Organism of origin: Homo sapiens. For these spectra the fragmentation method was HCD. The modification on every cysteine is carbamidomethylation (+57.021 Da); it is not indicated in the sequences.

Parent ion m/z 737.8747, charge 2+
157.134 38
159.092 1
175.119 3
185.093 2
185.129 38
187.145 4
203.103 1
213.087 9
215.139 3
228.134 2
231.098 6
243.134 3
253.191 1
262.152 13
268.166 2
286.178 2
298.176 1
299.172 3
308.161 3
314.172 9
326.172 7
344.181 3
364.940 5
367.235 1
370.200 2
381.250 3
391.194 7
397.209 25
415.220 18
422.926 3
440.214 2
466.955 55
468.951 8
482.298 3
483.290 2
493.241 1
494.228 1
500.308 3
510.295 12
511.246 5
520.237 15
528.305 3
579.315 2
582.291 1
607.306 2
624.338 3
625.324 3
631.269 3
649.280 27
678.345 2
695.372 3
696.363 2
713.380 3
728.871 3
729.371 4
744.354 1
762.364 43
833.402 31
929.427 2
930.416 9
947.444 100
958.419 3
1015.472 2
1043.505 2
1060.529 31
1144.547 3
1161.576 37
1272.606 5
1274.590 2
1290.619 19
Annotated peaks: 175.119 = y1 | 262.152 = y2 | 391.194 = y3 | 520.237 = y4 | 649.280 = y5 | 762.364 = y6 | 833.402 = y7 | 947.444 = y8 | 1060.529 = y9 | 1161.576 = y10 | 1290.619 = y11 | 185.129 = b2 | 314.172 = b3 | 415.220 = b4 | 528.305 = b5 | 713.380 = b7 | 631.269 = y5-18 | 744.354 = y6-18 | 929.427 = y8-18 | 930.416 = y8-17 | 1043.505 = y9-17 | 1144.547 = y10-17 | 1272.606 = y11-18 | 397.209 = b4-18 | 510.295 = b5-18 | 624.338 = b6-18 | 625.324 = b6-17 | 695.372 = b7-18 | 696.363 = b7-17 | 157.134 = a2 | 286.178 = a3 | 500.308 = a5 | 728.871 = precursor-18^2+ | 187.145 = internal TI-28 | 203.103 = internal Q(+0.98)T-28 | 213.087 = internal Q(+0.98)T-18 | 215.139 = internal TI | 228.134 = internal IN | 231.098 = internal Q(+0.98)T | 243.134 = internal LQ(+0.98) | 299.172 = internal INA | 326.172 = internal LQ(+0.98)T-18 | 344.181 = internal LQ(+0.98)T | 729.371 = precursor-18^2+ isotope
Likeliest peptide: ALQ(+0.98)TINALEEESR
Probability correct: 99%
Could also be: nothing close
Modified residues: deamidation on Q3
Theoretical neutral mass: 1473.7311 Da
Intensity explained: 83%
Cleavages seen: 11 of 12
From protein: TIR domain-containing adapter molecule 2 (TICAM2, Q86XR7)
Position in protein: 188-200
Species: Homo sapiens